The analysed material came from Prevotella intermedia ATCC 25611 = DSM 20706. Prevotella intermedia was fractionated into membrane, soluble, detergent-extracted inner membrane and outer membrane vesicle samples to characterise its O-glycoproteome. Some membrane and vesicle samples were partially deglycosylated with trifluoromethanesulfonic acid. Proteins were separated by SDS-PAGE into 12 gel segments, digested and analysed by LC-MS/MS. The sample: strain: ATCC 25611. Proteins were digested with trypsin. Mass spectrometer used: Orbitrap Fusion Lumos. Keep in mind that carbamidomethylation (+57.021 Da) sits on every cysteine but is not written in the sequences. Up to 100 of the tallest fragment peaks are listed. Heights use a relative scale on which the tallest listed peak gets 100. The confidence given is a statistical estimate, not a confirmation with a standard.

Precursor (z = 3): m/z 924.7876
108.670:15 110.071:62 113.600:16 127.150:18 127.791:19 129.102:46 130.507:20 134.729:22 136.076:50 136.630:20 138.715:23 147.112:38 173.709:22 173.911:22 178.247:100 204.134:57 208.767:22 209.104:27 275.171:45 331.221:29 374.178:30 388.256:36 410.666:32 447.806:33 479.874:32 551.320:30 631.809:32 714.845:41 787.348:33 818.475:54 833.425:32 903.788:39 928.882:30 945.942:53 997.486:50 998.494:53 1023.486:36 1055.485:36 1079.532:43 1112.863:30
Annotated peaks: 147.112: y1, 204.134: y2, 275.171: y3, 388.256: y4, 551.320: y5, 818.475: y8, 787.348: b6, 997.486: b8, 631.809: b11^2+, 129.102: y1-H2O, 110.071: Imm-H, 136.076: Imm-Y, 998.494: b8 iso1
Peptide matches: {"M[Oxidation]EWRPAPLHAGM[Oxidation]TVTDEPGIYLAGK": "90%"}
Modified residues: oxidation on M1 and oxidation on M12 | Calculated monoisotopic mass: 2771.3411 Da